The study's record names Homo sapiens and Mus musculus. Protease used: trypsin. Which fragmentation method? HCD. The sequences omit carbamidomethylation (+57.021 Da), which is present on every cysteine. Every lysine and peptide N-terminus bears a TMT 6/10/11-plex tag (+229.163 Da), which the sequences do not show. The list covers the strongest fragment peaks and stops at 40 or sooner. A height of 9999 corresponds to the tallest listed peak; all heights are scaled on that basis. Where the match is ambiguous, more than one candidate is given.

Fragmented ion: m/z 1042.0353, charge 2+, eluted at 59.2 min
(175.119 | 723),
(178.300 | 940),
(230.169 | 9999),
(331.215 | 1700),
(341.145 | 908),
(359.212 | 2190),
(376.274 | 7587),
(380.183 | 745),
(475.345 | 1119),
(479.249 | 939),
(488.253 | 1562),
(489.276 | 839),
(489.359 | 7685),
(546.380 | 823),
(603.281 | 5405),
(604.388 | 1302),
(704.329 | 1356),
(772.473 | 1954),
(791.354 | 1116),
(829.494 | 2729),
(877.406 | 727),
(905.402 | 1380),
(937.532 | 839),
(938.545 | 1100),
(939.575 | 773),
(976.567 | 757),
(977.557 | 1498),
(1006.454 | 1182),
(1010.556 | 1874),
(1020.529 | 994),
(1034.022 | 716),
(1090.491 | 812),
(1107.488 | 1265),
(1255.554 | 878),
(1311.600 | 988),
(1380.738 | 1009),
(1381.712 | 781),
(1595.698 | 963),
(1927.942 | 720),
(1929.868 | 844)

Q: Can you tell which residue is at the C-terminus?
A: K, that is, lysine.

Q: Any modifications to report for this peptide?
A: Negative.

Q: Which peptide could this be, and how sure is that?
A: EEDTSNTTFGPADLK
Est. probability: 99%

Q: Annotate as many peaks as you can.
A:
376.274: y(1)
489.359: y(2)
604.388: y(3)
772.473: y(5)
829.494: y(6)
976.567: y(7)
359.212: b(1)
488.253: b(2)
603.281: b(3)
704.329: b(4)
791.354: b(5)
905.402: b(6)
1006.454: b(7)
1107.488: b(8)
1311.600: b(10)
331.215: a(1)
877.406: a(6)
341.145: GPAD internal
230.169: cleaved tag

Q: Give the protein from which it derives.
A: Nucleosome-remodeling factor subunit BPTF (BPTF, Q12830, Homo sapiens), residues 297 to 311; it is shared, with other genes numbering 1.

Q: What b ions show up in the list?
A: b1, b2, b3, b4, b5, b6, b7, b8 and b10.

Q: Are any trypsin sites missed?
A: No site was missed.

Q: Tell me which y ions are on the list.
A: y1, y2, y3, y5, y6 and y7.